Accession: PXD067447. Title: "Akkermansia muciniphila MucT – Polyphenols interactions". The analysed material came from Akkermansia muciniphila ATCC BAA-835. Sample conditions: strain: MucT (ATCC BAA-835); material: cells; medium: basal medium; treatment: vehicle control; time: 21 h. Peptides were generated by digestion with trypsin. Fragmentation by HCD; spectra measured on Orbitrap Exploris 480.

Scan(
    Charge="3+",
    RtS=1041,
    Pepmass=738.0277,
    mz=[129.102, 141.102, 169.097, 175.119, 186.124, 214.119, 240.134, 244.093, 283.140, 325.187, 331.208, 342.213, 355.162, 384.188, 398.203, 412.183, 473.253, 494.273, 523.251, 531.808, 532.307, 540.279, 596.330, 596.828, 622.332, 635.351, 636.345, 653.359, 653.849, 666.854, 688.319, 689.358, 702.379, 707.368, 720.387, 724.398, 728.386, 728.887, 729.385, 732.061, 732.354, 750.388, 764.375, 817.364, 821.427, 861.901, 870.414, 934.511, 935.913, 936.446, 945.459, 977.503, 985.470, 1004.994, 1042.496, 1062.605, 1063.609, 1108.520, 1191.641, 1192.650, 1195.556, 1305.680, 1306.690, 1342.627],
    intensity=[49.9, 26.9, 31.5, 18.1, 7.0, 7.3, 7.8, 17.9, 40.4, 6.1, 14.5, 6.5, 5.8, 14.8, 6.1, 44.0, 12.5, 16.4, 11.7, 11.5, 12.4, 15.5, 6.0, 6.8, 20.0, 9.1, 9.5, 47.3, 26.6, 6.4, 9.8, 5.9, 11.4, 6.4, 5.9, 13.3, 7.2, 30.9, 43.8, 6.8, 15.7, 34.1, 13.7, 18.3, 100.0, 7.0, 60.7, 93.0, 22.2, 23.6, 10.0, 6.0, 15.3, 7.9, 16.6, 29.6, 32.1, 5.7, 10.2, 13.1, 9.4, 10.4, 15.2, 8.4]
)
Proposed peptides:
  KNVMPDGKFSYKENGNMPR 0.99
Modified residues: none; Theoretical neutral mass: 2211.0565 Da; Precursor mass error: +2.2 ppm; Cleavages seen: 12 of 18; Protein: Terpene cyclase/mutase family protein (Amuc_1123, B2UR64); Observed mass: 2211.061 Da; Order not shown by the fragments: P5-D6, G7-K8, N14-P18
Peak annotations: 870.41 [y15^2]; 817.36 [y7]; 175.12 [y1]; 1042.50 [y18^2]; 732.35 [precursor-NH3^3]; 985.47 [y17^2]; 764.38 [y13^2]; 473.25 [b4]; 945.46 [y8]; 688.32 [y6]; 1195.56 [y10]; 1342.63 [y11]; 861.90 [y15-NH3^2]; 342.21 [b3]; 325.19 [b3-NH3]; 689.36 [b12-H2O^2]; 1108.52 [y9]